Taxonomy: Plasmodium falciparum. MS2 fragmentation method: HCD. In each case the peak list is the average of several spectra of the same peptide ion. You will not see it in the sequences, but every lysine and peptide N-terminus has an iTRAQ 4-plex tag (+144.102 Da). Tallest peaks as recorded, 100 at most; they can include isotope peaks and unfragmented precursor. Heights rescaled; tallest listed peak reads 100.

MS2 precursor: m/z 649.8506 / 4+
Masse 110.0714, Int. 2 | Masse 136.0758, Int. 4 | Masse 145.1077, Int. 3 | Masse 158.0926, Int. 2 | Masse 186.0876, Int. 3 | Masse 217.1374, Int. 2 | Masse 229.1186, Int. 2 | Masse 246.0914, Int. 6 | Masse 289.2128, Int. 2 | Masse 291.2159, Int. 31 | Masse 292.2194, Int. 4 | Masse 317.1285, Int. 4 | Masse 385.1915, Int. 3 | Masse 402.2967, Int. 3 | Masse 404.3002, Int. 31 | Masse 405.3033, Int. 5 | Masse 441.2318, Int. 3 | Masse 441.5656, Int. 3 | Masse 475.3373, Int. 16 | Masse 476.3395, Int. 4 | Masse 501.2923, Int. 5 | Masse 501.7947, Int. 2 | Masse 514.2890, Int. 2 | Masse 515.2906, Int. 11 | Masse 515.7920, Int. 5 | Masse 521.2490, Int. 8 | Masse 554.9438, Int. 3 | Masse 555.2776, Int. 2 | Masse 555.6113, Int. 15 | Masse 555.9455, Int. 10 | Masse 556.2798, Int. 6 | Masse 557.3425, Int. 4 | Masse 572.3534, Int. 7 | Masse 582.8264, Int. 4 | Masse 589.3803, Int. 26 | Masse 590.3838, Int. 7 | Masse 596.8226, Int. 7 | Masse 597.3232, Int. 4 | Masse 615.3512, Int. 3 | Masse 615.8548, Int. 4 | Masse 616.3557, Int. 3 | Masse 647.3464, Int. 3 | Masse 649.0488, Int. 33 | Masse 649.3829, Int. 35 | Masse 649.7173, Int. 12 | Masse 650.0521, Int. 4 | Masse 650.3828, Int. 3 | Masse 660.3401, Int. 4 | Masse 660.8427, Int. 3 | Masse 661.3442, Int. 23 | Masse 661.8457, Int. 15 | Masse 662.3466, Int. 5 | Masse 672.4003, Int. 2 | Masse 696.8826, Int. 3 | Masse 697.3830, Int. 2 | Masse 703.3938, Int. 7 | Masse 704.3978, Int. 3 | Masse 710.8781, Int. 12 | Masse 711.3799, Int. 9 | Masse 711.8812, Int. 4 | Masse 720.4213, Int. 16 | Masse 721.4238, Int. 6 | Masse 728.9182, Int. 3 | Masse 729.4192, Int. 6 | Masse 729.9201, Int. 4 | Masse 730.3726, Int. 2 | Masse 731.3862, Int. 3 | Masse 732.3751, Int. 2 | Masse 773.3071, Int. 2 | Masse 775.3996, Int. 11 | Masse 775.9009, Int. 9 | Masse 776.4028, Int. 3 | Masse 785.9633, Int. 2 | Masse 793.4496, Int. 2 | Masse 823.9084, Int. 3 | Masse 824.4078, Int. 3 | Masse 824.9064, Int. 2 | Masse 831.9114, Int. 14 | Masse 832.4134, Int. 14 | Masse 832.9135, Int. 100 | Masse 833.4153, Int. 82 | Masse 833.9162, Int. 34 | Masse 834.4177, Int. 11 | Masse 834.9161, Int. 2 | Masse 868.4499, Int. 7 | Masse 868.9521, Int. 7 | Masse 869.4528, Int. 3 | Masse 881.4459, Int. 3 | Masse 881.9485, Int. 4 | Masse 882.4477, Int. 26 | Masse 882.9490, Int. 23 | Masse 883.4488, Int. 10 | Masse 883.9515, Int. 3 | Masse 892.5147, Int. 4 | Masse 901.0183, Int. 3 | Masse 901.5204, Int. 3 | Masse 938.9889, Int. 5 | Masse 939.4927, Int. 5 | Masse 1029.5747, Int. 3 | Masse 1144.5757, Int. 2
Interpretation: NFDKVHYEVEDVIMNALK
How sure: firm, 99%
Could also be: none
Chemical formula: C109[13C]9H186N27[15N]3O33S | Calculated monoisotopic mass: 2595.3732 Da | Bond coverage: 15 of 17 | Order not fixed by the main ion series: N1-D3
Peak identities:
imm(H) 110.07
imm(Y) 136.08
cleaved tag 145.11
internal NA-CO 158.09
internal NA 186.09
internal EV 229.12
internal MN 246.09
y1 291.22
y1 13C 292.22
internal MNA 317.13
y2 404.30
y2 13C 405.30
b8+++ 441.23
b8+++ 13C 441.57
y3 475.34
y3 13C 476.34
b6++ 515.29
b6++ 13C 515.79
b3 521.25
b11+++ 555.61
b11+++ 13C 555.95
b11+++ 13C2 556.28
y4-NH3 572.35
y4 589.38
y4 13C 590.38
b7++ 596.82
b7++ 13C 597.32
b8++ 661.34
b8++ 13C 661.85
b8++ 13C2 662.35
internal KVHY 672.40
y5-NH3 703.39
y5-NH3 13C 704.40
b9++ 710.88
b9++ 13C 711.38
b9++ 13C2 711.88
y5 720.42
y5 13C 721.42
b10++ 775.40
b10++ 13C 775.90
b10++ 13C2 776.40
b4 793.45
b11-H2O++ 823.91
b11-H2O++ 13C 824.41
b11-H2O++ 13C2 824.91
b11++ 832.91
b11++ 13C 833.42
b11++ 13C2 833.92
b11++ 13C3 834.42
b12++ 882.45
b12++ 13C 882.95
b12++ 13C2 883.45
b12++ 13C3 883.95
b5 892.51
b13++ 938.99
b13++ 13C 939.49
b6 1029.57